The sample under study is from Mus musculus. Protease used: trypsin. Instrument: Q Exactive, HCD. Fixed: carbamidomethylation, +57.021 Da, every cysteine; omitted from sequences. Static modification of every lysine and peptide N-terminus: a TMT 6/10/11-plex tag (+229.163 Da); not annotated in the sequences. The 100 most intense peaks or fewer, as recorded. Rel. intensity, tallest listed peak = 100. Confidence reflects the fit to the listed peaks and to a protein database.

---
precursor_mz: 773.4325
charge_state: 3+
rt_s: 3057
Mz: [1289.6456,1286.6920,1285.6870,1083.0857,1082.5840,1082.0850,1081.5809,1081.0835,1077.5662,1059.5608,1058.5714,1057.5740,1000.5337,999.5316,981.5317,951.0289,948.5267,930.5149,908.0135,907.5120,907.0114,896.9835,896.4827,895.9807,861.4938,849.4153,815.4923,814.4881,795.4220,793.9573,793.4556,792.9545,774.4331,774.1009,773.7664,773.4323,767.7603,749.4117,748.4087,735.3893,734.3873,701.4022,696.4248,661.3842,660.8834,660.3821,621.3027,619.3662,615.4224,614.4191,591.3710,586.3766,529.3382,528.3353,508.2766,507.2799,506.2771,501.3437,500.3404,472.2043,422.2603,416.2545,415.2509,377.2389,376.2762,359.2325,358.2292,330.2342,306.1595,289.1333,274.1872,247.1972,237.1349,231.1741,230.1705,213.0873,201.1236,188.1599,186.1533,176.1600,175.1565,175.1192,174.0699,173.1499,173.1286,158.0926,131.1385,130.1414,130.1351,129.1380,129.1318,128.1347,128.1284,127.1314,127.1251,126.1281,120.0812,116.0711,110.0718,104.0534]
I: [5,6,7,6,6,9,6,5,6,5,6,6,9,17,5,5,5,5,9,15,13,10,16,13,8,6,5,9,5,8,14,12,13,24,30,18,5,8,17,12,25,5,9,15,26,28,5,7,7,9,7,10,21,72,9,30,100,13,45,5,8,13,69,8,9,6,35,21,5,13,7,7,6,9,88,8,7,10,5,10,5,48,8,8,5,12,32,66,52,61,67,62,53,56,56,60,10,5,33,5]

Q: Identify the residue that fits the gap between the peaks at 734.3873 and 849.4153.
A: The step is 115.0280; aspartate (D) has residue mass 115.0269 and matches it.

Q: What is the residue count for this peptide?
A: Its length is 17 residues.

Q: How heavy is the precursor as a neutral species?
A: The neutral mass is 2317.276 Da, from (m/z − 1.00728) × 3.

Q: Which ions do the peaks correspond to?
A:
- y(1) +R, 175.1192
- y(2) +M, 306.1595
- y(4) +SL, 506.2771
- y(5) +D, 621.3027
- y(6) +I, 734.3873
- y(7) +D, 849.4153
- y(9)(2+) +IK, 660.3821
- y(14)(2+), 895.9807
- b(1) +Q, 358.2292
- b(2) +G, 415.2509
- b(3) +L, 528.3353
- b(5) +PA, 696.4248
- b(8) +TSD, 999.5316
- b(11)(2+) +IKD, 792.9545
- b(13)(2+) +ID, 907.0114
- y(1)-17, 158.0926
- y(2)-17, 289.1333
- a(1), 330.2342
- a(3), 500.3404
- precursor-17(3+), 767.7603
- precursor(3+), 773.4323
- int. SL-28, 173.1286
- int. SL, 201.1236
- int. PATSD, 472.2043
- int. DIK, 586.3766
- int. DIKD, 701.4022
- immonium M, 104.0534
- whole tag, 230.1705
- reporter, 126.1281
- reporter, 127.1251
- reporter, 127.1314
- reporter, 128.1284
- reporter, 128.1347
- reporter, 129.1318
- reporter, 129.1380
- reporter, 130.1351
- reporter, 130.1414
- reporter, 131.1385
- whole tag+i, 231.1741
- b(1)+i, 359.2325
- b(2)+i, 416.2545
- a(3)+i, 501.3437
- y(4)+i, 507.2799
- b(3)+i, 529.3382
- y(9)(2+)+i, 660.8834
- y(9)(2+)+2i, 661.3842
- y(6)+i, 735.3893
- precursor(3+)+i, 773.7664
- precursor(3+)+2i, 774.1009
- precursor(3+)+3i, 774.4331
- b(11)(2+)+i, 793.4556
- b(11)(2+)+2i, 793.9573
- y(14)(2+)+i, 896.4827
- y(14)(2+)+2i, 896.9835
- b(13)(2+)+i, 907.5120
- b(13)(2+)+2i, 908.0135
- b(8)+i, 1000.5337

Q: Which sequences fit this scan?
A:
  QGLPATSDIKDIDSLMR (99%)